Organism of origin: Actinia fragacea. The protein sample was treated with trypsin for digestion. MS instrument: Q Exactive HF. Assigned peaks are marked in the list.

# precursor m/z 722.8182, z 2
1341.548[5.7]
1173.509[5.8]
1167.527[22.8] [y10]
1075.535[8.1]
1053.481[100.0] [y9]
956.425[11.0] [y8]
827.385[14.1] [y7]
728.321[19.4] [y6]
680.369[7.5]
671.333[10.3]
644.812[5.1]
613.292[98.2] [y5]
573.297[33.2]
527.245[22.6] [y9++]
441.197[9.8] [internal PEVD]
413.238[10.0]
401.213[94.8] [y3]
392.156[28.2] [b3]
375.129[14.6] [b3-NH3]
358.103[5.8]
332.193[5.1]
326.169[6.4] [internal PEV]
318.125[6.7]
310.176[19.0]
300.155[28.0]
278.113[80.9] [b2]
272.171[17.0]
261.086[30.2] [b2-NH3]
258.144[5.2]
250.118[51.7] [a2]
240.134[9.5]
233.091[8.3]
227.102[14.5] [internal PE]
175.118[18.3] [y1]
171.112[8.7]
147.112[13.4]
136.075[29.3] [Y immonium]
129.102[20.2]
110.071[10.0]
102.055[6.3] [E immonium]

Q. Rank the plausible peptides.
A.
  NYNPEVDPDPER, 99%

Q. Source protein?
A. Signal recognition particle subunit SRP72 (LOC116286751, A0A6P8H8Y4, Actinia tenebrosa), residues 582 to 593.

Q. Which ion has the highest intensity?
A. The identity of the m/z 1053.481 peak is y9: the last 9 residues (PEVDPDPER), charge 1+.

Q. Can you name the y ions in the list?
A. y1, y3, y5, y6, y7, y8, y9 and y10.